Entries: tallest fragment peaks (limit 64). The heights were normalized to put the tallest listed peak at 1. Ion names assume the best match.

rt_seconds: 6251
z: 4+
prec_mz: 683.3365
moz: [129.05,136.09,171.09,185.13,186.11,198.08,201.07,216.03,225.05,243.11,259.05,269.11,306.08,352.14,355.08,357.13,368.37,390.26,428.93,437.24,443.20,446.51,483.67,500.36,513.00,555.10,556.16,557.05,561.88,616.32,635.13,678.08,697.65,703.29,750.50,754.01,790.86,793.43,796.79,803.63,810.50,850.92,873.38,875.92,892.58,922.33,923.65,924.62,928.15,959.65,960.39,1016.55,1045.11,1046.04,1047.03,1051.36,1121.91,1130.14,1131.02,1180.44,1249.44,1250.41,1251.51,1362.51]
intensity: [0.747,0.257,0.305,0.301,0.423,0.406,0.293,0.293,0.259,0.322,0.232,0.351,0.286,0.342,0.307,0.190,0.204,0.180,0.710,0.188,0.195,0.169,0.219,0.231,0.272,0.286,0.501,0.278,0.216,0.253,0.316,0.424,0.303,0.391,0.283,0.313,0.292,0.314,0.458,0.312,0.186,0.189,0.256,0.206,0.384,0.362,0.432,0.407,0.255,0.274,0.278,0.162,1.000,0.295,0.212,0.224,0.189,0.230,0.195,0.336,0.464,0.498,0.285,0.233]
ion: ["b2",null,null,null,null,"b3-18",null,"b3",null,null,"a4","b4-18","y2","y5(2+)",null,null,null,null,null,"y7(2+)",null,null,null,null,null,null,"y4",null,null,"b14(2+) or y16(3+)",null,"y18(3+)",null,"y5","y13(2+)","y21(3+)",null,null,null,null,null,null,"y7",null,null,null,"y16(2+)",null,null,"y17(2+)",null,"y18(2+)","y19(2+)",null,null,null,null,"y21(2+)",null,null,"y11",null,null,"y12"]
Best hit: GASAGQGLGNAFLSHISACDGIFHLMR
ID confidence: very strong
Chemical formula: C118H184N36O35S2; Mass error: +0.1 ppm; Matched intensity: 40%; Bonds covered: 14 of 26; Order taken from the database: G1-A2, A4-Q6, G7-L8, F12-S14, S17-D20, G21-I22, H24-L25, M26-R27

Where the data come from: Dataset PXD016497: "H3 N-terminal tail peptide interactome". Sample organism: Xenopus laevis. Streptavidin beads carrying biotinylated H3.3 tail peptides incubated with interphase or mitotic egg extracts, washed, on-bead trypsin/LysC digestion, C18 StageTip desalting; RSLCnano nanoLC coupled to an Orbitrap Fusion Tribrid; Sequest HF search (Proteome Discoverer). Sample details: material: egg extract; extract: biotinylated H3.3 N-terminal tail peptide pull-down, streptavidin beads. The peptides result from digestion with trypsin. Fragmentation by HCD. Fragment masses are of low resolution, good to about 0.5 m/z.